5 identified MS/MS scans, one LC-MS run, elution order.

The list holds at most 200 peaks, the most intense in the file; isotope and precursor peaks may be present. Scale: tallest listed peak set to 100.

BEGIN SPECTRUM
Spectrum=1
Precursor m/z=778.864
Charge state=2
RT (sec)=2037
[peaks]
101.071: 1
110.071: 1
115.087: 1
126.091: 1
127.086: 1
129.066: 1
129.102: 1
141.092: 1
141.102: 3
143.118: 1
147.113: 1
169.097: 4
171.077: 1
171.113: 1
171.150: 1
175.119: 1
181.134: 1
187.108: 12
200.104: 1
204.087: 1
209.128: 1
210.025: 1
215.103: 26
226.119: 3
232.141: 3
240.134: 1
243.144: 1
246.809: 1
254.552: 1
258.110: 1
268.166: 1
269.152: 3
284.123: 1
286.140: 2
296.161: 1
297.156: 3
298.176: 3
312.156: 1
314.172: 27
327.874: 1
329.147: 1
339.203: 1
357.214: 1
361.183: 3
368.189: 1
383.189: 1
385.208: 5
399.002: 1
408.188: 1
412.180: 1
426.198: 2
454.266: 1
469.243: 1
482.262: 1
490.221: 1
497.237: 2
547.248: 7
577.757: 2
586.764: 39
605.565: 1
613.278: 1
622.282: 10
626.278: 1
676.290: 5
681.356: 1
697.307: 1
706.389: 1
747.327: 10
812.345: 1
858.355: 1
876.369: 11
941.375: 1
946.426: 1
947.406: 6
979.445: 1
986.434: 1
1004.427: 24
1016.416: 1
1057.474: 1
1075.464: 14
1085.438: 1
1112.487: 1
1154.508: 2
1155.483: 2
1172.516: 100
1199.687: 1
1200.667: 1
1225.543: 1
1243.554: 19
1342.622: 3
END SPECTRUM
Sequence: DVVAPAGAEAEGEEGR 99%
Explained peaks:
1172.52	y12
586.76	y12²⁺
314.17	b3
215.10	b2
1004.43	y10
1243.55	y13
1075.46	y11
187.11	a2
876.37	y8
747.33	y7
622.28	y13²⁺
547.25	y5
947.41	y9
385.21	b4
676.29	y6
169.10	internal AP
297.16	internal APAG
1342.62	y14
141.10	internal AP-CO
361.18	y3
232.14	y2
226.12	internal PAG
426.20	internal PAGAE
577.76	y12-H2O²⁺
1154.51	y12-H2O
497.24	internal PAGAEA
1155.48	y12-NH3
175.12	y1
240.13	internal APA
858.36	y8-H2O
171.11	internal VA
1225.54	y13-H2O
296.16	b3-H2O
357.21	a4
258.11	internal GAE
143.12	internal VA-CO
482.26	b5
490.22	y4
454.27	a5
613.28	y13-H2O²⁺
268.17	internal VAP
339.20	internal VAPA
681.36	b8
329.15	internal AGAE
200.10	internal AGA
129.07	internal AG
101.07	internal AG-CO

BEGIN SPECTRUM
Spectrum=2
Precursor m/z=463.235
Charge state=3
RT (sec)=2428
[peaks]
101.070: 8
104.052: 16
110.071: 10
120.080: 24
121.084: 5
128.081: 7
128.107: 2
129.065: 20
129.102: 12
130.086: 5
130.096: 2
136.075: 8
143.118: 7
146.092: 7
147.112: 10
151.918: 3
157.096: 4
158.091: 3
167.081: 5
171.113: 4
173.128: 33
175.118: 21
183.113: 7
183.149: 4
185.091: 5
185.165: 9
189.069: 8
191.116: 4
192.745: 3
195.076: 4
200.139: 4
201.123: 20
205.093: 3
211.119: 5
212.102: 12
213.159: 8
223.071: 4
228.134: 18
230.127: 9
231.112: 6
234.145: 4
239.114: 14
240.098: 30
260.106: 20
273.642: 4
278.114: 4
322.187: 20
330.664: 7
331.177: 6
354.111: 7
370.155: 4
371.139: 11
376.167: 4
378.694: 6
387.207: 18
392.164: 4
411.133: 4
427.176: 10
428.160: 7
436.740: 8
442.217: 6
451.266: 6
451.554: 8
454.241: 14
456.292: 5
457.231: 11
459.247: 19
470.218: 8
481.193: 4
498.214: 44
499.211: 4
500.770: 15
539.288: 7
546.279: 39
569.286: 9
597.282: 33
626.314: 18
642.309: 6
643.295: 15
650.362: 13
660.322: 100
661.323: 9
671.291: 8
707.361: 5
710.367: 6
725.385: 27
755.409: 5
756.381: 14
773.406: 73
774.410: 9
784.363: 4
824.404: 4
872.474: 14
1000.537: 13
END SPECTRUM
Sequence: QQMGAVLNSHFR 99%
Explained peaks:
660.32	y5
773.41	y6
498.21	b5-H2O
546.28	y4
597.28	b6-H2O
240.10	b2-NH3
120.08	imm(F)
175.12	y1
322.19	y2
129.07	internal GA
260.11	internal QM
459.25	y3
387.21	y6²⁺
228.13	internal LN
104.05	imm(M)
643.30	y5-NH3
500.77	y9²⁺
872.47	y7
756.38	y6-NH3
239.11	b2-H2O
1000.54	y9
457.23	precursor-H2O³⁺
371.14	b3-NH3
110.07	imm(H)
427.18	b4-H2O
661.32	y5+i
230.13	y3²⁺
774.41	y6+i
185.17	internal VL-CO
101.07	a1
436.74	y7²⁺
189.07	internal MG
213.16	internal VL
428.16	b4-NH3
330.66	y5²⁺
143.12	internal AV-CO
378.69	y6-NH3²⁺
442.22	y3-NH3
642.31	y5-H2O
710.37	b7-H2O
121.08	imm(F)+i
171.11	internal AV
370.16	b3-H2O
273.64	y4²⁺
824.40	b8-H2O
200.14	internal LN-CO
158.09	y1-NH3

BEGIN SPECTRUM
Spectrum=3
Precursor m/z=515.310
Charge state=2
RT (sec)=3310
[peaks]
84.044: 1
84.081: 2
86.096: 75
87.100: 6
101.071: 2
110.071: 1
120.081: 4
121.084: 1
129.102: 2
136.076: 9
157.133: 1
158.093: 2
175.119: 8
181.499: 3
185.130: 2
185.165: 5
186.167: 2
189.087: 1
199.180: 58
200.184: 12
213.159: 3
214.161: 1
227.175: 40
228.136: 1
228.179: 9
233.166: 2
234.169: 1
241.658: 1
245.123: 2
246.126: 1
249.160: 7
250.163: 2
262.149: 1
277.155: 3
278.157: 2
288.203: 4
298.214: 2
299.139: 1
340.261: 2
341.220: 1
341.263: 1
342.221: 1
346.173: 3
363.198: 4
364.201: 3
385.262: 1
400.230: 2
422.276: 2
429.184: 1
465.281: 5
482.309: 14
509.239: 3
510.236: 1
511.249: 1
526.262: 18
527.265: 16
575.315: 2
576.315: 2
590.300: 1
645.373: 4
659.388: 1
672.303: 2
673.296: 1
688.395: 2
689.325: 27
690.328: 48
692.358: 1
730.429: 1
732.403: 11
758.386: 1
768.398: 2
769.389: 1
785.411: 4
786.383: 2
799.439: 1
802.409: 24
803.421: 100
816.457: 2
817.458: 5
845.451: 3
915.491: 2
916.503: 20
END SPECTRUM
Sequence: ILASYPPLR 99%
Explained peaks:
86.10	imm(L/I)
199.18	a2
227.18	b2
482.31	y4
200.18	a2+i
732.40	y6
228.18	b2+i
136.08	imm(Y)
175.12	y1
87.10	imm(L/I)+i
465.28	y4-NH3
288.20	y2
158.09	y1-NH3
298.21	b3
185.13	internal LA
157.13	internal LA-CO
241.66	y4²⁺

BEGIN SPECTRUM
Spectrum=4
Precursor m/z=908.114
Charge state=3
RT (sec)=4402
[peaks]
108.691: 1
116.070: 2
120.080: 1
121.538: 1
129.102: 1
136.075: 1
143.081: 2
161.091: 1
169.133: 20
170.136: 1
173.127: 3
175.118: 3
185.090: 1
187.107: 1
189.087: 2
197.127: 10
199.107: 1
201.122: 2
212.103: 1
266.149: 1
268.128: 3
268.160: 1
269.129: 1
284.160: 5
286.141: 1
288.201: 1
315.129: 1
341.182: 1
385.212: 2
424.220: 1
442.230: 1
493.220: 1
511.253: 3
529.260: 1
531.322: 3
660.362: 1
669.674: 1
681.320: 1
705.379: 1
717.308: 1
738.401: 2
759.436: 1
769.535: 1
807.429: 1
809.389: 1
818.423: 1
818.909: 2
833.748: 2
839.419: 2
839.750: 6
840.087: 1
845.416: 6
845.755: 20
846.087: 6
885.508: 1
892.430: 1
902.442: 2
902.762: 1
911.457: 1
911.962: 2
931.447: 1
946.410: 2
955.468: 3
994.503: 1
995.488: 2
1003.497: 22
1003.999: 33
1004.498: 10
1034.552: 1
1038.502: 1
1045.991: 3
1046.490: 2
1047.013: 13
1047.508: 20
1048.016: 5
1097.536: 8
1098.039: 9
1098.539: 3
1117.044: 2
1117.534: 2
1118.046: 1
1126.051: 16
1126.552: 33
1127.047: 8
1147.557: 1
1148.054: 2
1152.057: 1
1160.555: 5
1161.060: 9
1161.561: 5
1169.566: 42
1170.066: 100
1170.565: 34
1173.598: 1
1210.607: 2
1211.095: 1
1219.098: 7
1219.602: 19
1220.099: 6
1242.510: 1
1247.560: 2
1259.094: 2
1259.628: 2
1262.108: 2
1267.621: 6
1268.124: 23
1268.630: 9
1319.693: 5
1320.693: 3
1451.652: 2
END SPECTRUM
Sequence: STPVSGTSPSWC[Carbamidomethyl]RPSTGAFVETAALR 99%
Explained peaks:
1170.07	y22²⁺+i
1169.57	y22²⁺
1170.57	y22²⁺+2i
1004.00	y18²⁺+i
1126.55	y21²⁺+i
1003.50	y18²⁺
1047.51	y19²⁺+i
1219.60	y23²⁺+i
1126.05	y21²⁺
1047.01	y19²⁺
1004.50	y18²⁺+2i
1161.06	y22-NH3²⁺
1098.04	y20²⁺+i
1127.05	y21²⁺+2i
1097.54	y20²⁺
1219.10	y23²⁺
1267.62	y24²⁺
845.42	y24³⁺
1220.10	y23²⁺+2i
1160.56	y22-H2O²⁺
1319.69	y13
1048.02	y19²⁺+2i
1161.56	y22-NH3²⁺+i
284.16	internal PVS
175.12	y1
1098.54	y20²⁺+2i
268.13	b3-H2O
511.25	b6-H2O
531.32	y5
1320.69	y13+i
911.96	y16²⁺+i
902.44	precursor-NH3³⁺
189.09	b2
385.21	b4
1117.04	y21-H2O²⁺
738.40	y14²⁺
1259.09	y24-NH3²⁺
1038.50	y19-NH3²⁺
660.36	y6
341.18	internal PVSG
161.09	a2
994.50	y18-H2O²⁺
1034.55	y10
911.46	y16²⁺
120.08	imm(F)
818.42	y15²⁺
759.44	y7
529.26	b6
266.15	internal PVS-H2O
286.14	b3
442.23	internal PVSGT
269.13	b3-H2O+i
288.20	y2

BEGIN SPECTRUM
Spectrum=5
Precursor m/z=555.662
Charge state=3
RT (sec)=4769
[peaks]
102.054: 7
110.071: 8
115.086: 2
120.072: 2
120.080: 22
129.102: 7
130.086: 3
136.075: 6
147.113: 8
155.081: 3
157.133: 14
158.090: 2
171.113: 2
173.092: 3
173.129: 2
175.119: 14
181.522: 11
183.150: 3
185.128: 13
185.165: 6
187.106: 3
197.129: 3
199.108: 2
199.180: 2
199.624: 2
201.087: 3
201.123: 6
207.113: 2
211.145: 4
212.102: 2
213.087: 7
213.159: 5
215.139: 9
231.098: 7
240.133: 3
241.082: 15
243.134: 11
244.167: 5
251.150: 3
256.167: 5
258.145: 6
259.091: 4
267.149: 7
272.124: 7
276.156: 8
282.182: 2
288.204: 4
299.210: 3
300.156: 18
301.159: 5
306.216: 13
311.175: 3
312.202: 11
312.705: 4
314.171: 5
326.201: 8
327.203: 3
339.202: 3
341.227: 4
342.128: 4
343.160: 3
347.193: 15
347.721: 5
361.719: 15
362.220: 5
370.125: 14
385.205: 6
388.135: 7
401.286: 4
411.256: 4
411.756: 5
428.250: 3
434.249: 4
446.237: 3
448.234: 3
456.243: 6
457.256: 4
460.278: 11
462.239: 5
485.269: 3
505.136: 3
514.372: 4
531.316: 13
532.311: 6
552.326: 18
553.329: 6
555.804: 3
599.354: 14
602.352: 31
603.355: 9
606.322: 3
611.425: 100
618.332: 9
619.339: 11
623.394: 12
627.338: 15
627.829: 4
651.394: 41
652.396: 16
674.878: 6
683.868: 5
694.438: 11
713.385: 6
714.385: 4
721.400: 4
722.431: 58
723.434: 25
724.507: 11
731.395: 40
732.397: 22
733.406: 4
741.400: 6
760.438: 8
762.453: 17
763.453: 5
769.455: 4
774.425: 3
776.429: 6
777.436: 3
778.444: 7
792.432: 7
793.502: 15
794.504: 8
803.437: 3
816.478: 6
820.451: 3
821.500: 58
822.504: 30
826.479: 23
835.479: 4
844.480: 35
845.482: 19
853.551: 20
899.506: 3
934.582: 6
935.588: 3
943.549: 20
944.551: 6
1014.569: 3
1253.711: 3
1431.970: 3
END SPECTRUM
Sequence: ALRPNVAVLEAALAEK 99%
Explained peaks:
722.43	b7
821.50	b8
651.39	b6
731.40	y7
844.48	y8
602.35	y6
822.50	b8+i
723.43	b7+i
732.40	y7+i
943.55	y9
845.48	y8+i
552.33	b5
652.40	b6+i
361.72	b7²⁺
347.19	y3
793.50	a8
157.13	a2
185.13	b2
531.32	y5
243.13	internal LE
460.28	y4
694.44	a7
215.14	internal LE-CO
603.36	y6+i
326.20	b6²⁺
794.50	a8+i
276.16	y2
147.11	y1
129.10	y1-H2O
272.12	internal EAA
102.05	imm(E)
532.31	b10²⁺
185.17	internal VL-CO
944.55	y9+i
934.58	b9
713.39	y7-H2O
258.15	y2-H2O
553.33	b5+i
256.17	internal AAL
314.17	internal LEA
362.22	b7²⁺+i
213.16	internal VL
341.23	b3
733.41	y7+2i
411.26	b8²⁺
714.39	y7-H2O+i
327.20	internal AALA
935.59	b9+i
201.09	internal EA
173.09	internal EA-CO
130.09	y1-NH3
212.10	internal PN
171.11	internal VA
Probably mixed in: EEELPLLIR [z=2] - y1 175.12, b2 259.09, y2 288.20, b3 388.14, y3 401.29, y4 514.37, y5 611.43, y6 724.51, y7 853.55

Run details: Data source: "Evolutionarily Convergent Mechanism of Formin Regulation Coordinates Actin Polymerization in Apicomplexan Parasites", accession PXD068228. This sample is of Toxoplasma gondii ME49 origin. Experimental condition: strain: ME49; extract: in-gel tryptic digest. Protease used: trypsin. Acquisition instrument: Orbitrap Eclipse.